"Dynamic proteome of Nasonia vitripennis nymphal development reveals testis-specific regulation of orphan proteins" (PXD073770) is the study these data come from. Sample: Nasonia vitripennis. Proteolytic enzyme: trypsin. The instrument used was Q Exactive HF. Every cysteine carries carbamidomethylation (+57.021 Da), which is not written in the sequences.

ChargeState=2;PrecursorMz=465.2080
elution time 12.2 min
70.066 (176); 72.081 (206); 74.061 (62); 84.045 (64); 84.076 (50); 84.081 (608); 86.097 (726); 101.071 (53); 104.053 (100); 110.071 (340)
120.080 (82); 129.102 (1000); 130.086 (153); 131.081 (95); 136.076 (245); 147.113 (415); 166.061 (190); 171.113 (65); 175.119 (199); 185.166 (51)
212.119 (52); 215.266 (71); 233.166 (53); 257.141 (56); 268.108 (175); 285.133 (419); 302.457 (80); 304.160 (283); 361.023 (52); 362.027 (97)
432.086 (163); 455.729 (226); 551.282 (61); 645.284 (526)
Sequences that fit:
1. FHPEDER | 95%
Modifications: none; Molecular formula: C40H56N12O14; Error: -2.6 ppm; Explained intensity: 30%; Backbone bonds with an ion: 3 of 6
Matched peaks:
mz,ion
70.066,P immonium
84.045,E-H2O immonium
110.071,H immonium
120.080,F immonium
175.119,y1
257.141,a2
285.133,b2
304.160,y2
645.284,y5